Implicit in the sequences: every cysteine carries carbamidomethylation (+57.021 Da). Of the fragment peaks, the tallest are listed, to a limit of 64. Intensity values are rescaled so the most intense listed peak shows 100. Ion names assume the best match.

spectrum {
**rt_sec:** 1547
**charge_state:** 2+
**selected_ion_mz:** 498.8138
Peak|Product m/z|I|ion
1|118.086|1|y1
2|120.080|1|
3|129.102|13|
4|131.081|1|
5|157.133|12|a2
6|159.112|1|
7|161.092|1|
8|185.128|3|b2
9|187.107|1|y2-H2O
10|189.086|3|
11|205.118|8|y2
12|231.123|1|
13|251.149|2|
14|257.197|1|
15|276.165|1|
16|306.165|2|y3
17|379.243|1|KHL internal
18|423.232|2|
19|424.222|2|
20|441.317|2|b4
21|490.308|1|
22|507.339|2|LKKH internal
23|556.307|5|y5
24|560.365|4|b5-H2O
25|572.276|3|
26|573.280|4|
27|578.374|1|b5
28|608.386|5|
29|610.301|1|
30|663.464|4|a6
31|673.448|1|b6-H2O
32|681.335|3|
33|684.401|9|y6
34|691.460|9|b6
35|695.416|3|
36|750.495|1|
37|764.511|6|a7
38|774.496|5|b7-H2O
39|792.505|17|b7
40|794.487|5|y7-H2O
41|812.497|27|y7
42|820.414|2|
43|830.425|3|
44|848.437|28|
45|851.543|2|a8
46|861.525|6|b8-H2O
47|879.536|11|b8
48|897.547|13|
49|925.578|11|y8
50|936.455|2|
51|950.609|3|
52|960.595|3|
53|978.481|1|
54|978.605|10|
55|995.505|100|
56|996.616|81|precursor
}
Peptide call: ALKKHLTSV
Estimated confidence: 99%
Mods: none; Molecular formula: C45H81N13O12; Precursor mass error: +0.3 ppm; Cleavages seen: 8 of 8; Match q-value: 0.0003; Protein match: Zinc finger and BTB domain-containing protein 6 (ZBTB6, Q15916)

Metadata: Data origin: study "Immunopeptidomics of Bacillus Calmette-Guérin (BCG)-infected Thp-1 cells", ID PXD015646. Sample details: organism: Homo sapiens infected with Mycobacterium bovis BCG; strain: THP-1; material: macrophage-like cells (PMA-differentiated); treatment: infection with BCG-GFP; extract: HLA class I-bound peptides (W6/32 immunoprecipitation); fraction: pooled odd HPLC fractions. Digestion enzyme: none used. Which instrument? Orbitrap Fusion Lumos.